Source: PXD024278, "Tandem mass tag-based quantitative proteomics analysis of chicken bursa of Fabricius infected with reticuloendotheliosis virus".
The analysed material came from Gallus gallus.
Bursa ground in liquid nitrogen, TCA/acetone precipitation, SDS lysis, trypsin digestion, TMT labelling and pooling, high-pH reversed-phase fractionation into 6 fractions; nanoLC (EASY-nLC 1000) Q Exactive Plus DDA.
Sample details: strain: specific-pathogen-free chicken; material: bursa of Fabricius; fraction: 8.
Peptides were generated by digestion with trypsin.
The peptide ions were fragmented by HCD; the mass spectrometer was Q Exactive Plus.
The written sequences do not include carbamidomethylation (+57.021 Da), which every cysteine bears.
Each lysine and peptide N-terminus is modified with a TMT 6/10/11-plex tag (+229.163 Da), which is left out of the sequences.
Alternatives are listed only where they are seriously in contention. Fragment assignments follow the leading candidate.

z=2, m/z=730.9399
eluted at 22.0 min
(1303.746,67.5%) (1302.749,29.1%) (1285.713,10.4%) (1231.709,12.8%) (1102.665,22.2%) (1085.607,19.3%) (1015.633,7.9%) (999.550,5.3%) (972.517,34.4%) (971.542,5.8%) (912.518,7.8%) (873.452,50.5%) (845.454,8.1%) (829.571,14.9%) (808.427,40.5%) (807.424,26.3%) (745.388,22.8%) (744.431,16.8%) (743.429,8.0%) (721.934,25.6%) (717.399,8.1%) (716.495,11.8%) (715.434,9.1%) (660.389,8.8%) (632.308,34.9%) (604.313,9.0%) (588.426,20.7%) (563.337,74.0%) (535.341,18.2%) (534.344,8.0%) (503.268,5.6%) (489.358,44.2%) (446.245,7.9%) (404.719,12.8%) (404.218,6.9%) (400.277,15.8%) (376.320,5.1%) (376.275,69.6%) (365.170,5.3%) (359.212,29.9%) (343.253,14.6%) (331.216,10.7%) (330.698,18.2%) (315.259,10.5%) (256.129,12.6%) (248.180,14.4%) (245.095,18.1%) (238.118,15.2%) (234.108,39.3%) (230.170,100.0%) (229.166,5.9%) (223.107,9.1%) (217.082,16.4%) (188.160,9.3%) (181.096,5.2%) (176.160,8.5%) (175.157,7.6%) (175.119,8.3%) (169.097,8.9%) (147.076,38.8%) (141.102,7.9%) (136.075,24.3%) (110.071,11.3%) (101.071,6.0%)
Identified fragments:
- imm. Q, 101.071
- cleaved tag, 230.170
- a1, 331.216
- b1, 359.212
- y1, 376.275
- b2, 446.245
- y2, 489.358
- b3, 503.268
- y3, 588.426
- a4, 604.313
- b4, 632.308
- y4, 716.495
- a5, 717.399
- precursor-H2O^2, 721.934
- b5, 745.388
- y5, 829.571
- a6, 845.454
- b6, 873.452
- b7, 972.517
- y7, 1015.633
- b8, 1085.607
- y8, 1102.665
Leading candidate: ESGELQVLK, firm, 99%
Molecular formula: C59[13C]8H115N13[15N]2O20
Monoisotopic mass: 1459.8652 Da
Share of listed intensity explained: 45%
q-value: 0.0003
Protein match: Centromere-associated protein E (CENPE, A0A8V0Z615)
Location: 1081-1089
Taxon: Gallus gallus
Neutral mass: 1459.865 Da
Stretches of unproven order: none